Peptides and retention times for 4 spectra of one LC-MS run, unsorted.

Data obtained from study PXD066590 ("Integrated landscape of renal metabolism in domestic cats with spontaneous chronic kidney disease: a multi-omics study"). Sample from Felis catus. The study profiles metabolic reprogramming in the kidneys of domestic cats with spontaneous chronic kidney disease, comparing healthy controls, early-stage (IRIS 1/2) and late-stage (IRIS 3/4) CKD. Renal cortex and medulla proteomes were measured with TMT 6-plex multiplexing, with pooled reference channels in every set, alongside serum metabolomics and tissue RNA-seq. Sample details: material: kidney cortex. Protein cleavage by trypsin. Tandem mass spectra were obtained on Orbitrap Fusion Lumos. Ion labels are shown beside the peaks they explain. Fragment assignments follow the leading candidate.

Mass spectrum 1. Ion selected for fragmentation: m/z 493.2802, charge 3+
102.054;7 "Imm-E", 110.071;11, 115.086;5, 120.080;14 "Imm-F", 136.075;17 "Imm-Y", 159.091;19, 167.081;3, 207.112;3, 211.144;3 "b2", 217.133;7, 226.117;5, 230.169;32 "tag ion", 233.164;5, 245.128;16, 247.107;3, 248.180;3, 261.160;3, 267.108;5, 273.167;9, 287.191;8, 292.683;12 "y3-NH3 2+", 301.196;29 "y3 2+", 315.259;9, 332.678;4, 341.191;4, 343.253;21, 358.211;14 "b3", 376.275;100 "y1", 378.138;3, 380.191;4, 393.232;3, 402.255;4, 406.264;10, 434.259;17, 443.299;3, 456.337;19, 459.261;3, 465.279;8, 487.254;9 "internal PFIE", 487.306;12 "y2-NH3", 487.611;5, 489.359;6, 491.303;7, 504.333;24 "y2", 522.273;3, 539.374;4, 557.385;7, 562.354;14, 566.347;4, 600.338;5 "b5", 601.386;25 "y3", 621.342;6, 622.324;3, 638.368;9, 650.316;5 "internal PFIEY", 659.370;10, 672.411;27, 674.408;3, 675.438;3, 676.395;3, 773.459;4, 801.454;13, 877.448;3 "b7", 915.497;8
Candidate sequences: {"IPFIEYNPQK[+229.1629]": "almost certain"}
tR = 103.6 min

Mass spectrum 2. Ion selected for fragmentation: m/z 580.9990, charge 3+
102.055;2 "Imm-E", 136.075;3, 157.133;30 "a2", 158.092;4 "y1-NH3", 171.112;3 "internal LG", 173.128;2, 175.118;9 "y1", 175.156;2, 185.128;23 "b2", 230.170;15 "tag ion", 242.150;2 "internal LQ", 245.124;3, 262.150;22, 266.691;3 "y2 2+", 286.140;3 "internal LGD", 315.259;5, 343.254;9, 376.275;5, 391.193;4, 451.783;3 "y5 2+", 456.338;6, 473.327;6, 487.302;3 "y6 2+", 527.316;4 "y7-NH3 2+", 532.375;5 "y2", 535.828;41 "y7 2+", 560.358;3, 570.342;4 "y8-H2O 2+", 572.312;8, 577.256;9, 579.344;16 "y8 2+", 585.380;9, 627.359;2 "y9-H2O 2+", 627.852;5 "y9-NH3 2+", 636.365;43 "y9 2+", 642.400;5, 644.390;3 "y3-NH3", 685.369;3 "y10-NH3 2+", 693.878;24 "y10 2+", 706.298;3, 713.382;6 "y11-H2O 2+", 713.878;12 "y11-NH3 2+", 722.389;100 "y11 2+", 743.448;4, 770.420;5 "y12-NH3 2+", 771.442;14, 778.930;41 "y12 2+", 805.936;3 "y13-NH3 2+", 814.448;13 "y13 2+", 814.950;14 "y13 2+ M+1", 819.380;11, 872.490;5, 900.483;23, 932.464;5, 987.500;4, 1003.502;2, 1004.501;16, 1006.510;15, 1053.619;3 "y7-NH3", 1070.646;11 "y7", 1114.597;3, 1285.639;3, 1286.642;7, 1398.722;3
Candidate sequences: {"LALGDNSPALQEK[+229.1629]R": "almost certain"}
tR = 36.3 min

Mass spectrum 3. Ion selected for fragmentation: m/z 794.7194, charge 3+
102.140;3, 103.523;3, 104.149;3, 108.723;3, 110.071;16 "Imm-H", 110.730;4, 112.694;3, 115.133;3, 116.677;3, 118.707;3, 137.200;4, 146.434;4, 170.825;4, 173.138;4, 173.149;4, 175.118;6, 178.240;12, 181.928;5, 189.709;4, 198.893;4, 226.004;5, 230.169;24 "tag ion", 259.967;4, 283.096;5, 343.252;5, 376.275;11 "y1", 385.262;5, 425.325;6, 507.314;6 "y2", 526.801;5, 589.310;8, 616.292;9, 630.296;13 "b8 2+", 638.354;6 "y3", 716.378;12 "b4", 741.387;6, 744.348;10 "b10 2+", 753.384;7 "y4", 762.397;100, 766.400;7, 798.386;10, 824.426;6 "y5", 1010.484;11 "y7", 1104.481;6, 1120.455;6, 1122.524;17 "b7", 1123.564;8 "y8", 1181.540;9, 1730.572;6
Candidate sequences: {"NK[+229.1629]EDQYDHLDAADMMK[+229.1629]": "almost certain"}
tR = 65.1 min

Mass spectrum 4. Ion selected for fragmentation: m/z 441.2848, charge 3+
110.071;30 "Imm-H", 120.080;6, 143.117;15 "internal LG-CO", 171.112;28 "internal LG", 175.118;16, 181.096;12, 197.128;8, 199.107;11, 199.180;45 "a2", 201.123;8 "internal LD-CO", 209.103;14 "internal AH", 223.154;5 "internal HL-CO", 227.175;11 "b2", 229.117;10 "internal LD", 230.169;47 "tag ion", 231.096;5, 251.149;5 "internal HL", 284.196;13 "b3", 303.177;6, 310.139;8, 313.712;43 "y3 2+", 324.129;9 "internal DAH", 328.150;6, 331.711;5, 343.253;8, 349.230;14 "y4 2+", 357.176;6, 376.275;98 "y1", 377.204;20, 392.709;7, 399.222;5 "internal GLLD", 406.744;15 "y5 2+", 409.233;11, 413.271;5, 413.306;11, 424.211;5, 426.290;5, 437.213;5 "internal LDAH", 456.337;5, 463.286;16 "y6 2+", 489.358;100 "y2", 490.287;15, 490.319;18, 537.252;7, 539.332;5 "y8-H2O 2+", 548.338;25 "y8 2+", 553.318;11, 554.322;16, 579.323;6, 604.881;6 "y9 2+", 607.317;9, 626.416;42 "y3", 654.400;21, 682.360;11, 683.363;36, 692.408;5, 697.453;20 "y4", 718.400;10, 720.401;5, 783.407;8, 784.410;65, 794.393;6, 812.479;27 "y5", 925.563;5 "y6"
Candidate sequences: {"ILGLLDAHLK[+229.1629]": "almost certain"}
tR = 104.2 min